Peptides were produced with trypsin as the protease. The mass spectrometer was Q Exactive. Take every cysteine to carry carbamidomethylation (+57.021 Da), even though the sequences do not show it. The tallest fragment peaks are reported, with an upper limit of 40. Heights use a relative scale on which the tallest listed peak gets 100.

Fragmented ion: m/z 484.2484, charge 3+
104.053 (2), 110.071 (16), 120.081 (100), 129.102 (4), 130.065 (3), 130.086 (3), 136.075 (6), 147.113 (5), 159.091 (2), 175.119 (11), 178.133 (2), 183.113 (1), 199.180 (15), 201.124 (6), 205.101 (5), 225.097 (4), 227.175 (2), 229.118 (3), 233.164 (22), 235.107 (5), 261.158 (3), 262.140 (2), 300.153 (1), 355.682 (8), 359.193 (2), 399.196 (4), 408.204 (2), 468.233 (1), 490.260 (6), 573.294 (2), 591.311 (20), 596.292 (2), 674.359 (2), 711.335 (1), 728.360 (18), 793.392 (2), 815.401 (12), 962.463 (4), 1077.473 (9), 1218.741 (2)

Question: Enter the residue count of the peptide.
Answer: Residue count: 12.

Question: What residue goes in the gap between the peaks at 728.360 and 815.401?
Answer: Gap: 87.041 | Match: serine (S) | Residue mass: 87.032

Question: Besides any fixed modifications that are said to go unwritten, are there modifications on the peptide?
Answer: No.

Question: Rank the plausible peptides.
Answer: FLLDFSHTSVER
Confidence: secure

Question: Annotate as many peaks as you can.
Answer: 175.119 y1 | 490.260 y4 | 591.311 y5 | 728.360 y6 | 815.401 y7 | 408.204 y7^2 | 962.463 y8 | 261.158 b2 | 573.294 y5-H2O | 711.335 y6-NH3 | 355.682 y6-H2O^2 | 399.196 y7-H2O^2 | 233.164 a2 | 199.180 internal-LL-CO | 201.124 internal-LD-CO | 225.097 internal-SH | 227.175 internal-LL | 229.118 internal-LD | 235.107 internal-FS | 110.071 imm(H) | 120.081 imm(F)

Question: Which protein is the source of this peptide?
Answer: Peptidase U32 collagenase domain-containing protein (HMPREF9195_00676, A0AA87TFD5, Treponema medium), residues 709 to 720.

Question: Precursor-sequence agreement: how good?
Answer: m/z (calc) = 484.2490; error = -1.3 ppm.

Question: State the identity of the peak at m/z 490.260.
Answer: The annotation at m/z 490.260 is y4, which stands for the last 4 residues (SVER), charge 1+.